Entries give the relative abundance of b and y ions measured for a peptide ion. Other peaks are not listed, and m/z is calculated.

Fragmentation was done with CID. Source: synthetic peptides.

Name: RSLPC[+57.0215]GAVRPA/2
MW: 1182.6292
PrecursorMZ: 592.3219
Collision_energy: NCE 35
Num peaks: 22
187.108 6 y2
244.140 2 b2
343.209 2 y3
357.224 6 b3
371.687 3 b7++
414.213 3 y8++
442.277 3 y4
470.755 3 y9++
499.272 100 b9++
513.314 3 y5
514.271 2 y10++
547.798 23 b10++
570.336 14 y6
614.308 2 b5
671.329 3 b6
730.366 2 y7
742.366 10 b7
827.419 14 y8
841.435 11 b8
940.503 8 y9
997.536 1 b9
1027.535 10 y10

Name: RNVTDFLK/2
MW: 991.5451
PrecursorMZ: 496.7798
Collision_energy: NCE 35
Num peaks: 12
147.113 7 y1
260.197 7 y2
261.650 2 y4++
370.220 2 b3
407.265 62 y3
471.267 2 b4
522.292 2 y4
586.294 100 b5
623.340 2 y5
733.363 41 b6
836.451 3 y7
846.447 61 b7

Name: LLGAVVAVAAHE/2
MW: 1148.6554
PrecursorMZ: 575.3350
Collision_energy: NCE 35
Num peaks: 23
227.175 15 b2
284.197 8 b3
285.119 11 y2
355.234 16 b4
356.156 21 y3
427.194 46 y4
454.302 48 b5
462.251 2 y10++
501.808 43 b11++
518.793 4 y11++
526.262 37 y5
553.371 39 b6
597.299 57 y6
624.408 27 b7
696.367 100 y7
723.476 35 b8
794.513 20 b9
795.436 56 y8
865.551 11 b10
866.473 9 y9
923.495 90 y10
1002.609 10 b11
1036.579 3 y11

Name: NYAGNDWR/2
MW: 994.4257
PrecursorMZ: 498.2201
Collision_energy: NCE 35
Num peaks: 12
175.119 2 y1
278.114 39 b2
349.151 21 b3
361.198 14 y2
406.172 2 b4
441.199 8 y7++
476.225 3 y3
590.268 4 y4
635.242 10 b6
647.290 42 y5
718.327 100 y6
821.321 2 b7

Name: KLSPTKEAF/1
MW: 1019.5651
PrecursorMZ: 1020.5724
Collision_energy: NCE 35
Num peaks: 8
366.166 2 y3
426.271 16 b4
494.261 12 y4
527.319 14 b5
595.309 27 y5
655.414 65 b6
784.456 12 b7
855.493 100 b8

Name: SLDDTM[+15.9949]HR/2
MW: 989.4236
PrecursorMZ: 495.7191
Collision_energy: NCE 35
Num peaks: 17
175.119 10 y1
201.123 23 b2
280.634 5 y4++
312.178 12 y2
316.150 11 b3
338.148 14 y5++
395.661 100 y6++
408.663 1 b7++
431.177 13 b4
452.203 19 y7++
459.213 12 y3
532.225 4 b5
560.261 32 y4
675.288 31 y5
679.260 3 b6
790.315 93 y6
816.319 9 b7

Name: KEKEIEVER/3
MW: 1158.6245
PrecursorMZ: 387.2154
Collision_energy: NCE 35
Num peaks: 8
175.119 29 y1
304.162 43 y2
314.687 29 b5++
323.182 14 y5++
403.230 100 y3
451.751 14 y7++
516.272 86 y8++
532.273 57 y4

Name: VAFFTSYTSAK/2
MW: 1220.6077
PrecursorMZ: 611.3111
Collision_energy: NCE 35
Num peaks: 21
285.150 4 y5++
305.182 10 y3
318.181 22 b3
379.190 2 y7++
406.230 11 y4
452.724 7 y8++
465.250 27 b4
526.258 100 y9++
561.777 17 y10++
566.297 30 b5
569.293 27 y5
653.329 4 b6
656.325 46 y6
757.373 73 y7
816.393 6 b7
904.441 63 y8
917.440 5 b8
1004.472 2 b9
1051.510 83 y9
1075.510 4 b10
1122.547 11 y10

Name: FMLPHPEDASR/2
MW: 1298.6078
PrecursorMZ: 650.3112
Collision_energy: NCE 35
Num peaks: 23
262.151 3 y2
279.116 27 b2
333.188 35 y3
392.200 5 b3
406.188 25 y7++
448.215 5 y4
454.715 87 y8++
484.221 5 b8++
489.253 3 b4
511.257 42 y9++
519.739 8 b9++
563.255 3 b10++
577.258 7 y5
626.312 30 b5
674.310 100 y6
811.369 15 y7
852.407 3 b7
908.422 100 y8
967.434 17 b8
1021.506 8 y9
1038.471 3 b9
1125.503 7 b10
1152.547 5 y10

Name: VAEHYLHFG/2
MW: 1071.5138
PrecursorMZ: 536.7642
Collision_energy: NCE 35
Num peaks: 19
171.113 4 b2
223.108 29 y2
300.155 4 b3
318.661 2 y5++
360.167 18 y3
387.190 29 y6++
425.714 99 b7++
437.214 17 b4
451.711 33 y7++
473.251 14 y4
487.230 59 y8++
499.248 100 b8++
600.278 14 b5
636.314 24 y5
713.362 23 b6
773.373 24 y6
850.421 67 b7
902.416 13 y7
973.453 4 y8

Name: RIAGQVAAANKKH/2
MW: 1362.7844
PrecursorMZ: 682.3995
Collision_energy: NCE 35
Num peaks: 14
284.172 2 y2
412.267 1 y3
526.310 3 y4
540.817 2 b11++
597.347 8 y5
604.865 100 b12++
625.378 5 b6
696.415 6 b7
739.421 2 y7
767.452 8 b8
838.489 10 y8
952.532 12 b10
1080.627 24 b11
1208.722 20 b12

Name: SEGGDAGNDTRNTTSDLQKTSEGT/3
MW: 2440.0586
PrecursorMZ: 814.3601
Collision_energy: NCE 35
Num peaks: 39
274.103 1 b3
306.130 1 y3
393.162 2 y4
446.152 8 b5
494.209 2 y5
517.189 3 b6
530.718 2 b11++
574.210 2 b7
587.740 2 b12++
622.304 16 y6
638.263 7 b13++
688.253 8 b8
732.303 11 b15++
750.363 25 y7
769.376 2 y14++
789.817 22 b16++
803.280 16 b9
819.900 4 y15++
846.359 18 b17++
863.447 8 y8
877.414 2 y16++
904.328 2 b10
910.388 27 b18++
934.435 7 y17++
962.946 33 y18++
974.436 12 b19++
978.474 6 y9
998.464 31 y19++
1024.959 25 b20++
1055.978 8 y20++
1060.429 4 b11
1065.506 12 y10
1068.475 24 b21++
1084.489 12 y21++
1112.999 100 y22++
1132.997 60 b22++
1161.507 23 b23++
1166.554 4 y11
1275.520 1 b13